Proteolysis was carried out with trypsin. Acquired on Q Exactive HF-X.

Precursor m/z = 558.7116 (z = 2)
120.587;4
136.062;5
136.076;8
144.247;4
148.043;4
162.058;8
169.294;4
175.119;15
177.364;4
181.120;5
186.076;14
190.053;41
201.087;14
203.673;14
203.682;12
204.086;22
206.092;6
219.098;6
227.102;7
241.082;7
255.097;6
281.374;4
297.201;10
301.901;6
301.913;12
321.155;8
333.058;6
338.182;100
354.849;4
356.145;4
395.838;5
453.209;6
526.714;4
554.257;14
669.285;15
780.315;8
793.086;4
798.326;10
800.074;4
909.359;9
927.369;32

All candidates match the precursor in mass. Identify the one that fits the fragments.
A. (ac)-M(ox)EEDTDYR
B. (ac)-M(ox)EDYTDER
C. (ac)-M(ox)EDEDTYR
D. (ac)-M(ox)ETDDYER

Selected: A, (ac)-M(ox)EEDTDYR. Match counts for b and y ions: 8 for A, 4 for B, 6 for C and 4 for D.

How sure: high
Annotation:
y1: 175.119
y2: 338.182
y3: 453.209
y4: 554.257
y5: 669.285
y6: 798.326
y7: 927.369
b1: 190.053
y2-NH3: 321.155
y6-H2O: 780.315
y7-H2O: 909.359
b2-CH4SO: 255.097
a1: 162.058
parent-CH4SO^2: 526.714
immonium Y: 136.076